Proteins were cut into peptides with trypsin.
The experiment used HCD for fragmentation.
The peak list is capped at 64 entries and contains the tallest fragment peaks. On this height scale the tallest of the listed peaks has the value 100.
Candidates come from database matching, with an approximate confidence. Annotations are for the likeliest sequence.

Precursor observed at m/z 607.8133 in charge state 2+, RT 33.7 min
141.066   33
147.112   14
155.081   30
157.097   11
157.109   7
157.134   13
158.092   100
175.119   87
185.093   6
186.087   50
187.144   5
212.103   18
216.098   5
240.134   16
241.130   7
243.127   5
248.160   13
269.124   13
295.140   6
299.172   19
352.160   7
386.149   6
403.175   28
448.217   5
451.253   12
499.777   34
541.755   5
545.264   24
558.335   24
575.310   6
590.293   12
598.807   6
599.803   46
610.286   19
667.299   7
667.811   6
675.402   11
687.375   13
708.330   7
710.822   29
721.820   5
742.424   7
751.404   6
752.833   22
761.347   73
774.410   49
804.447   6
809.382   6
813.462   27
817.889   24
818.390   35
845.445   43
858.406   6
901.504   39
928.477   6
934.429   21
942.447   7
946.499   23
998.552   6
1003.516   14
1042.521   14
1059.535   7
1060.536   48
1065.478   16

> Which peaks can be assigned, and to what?
  175.119 y1 +R
  558.335 y5
  687.375 y6 +E
  774.410 y7 +S
  845.445 y8 +A
  946.499 y9 +T
  1003.516 y10 +G
  1060.536 y11 +G
  155.081 b2 +GP
  212.103 b3 +G
  269.124 b4 +G
  157.109 y1-18
  158.092 y1-17
  928.477 y9-18
  1042.521 y11-18
  352.160 b5-18
  241.130 a4
  598.807 precursor-18^2+
  216.098 int. GGT

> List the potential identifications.
1. GPGGTASEAQLAR (prob. 0.90)
Likely co-fragmented peptide: NAITSNHMSRYPSGER, 3+, precursor 607.29. Ions: b2 186.087, b3 299.172, y4 448.217, y5 545.264, y6 708.330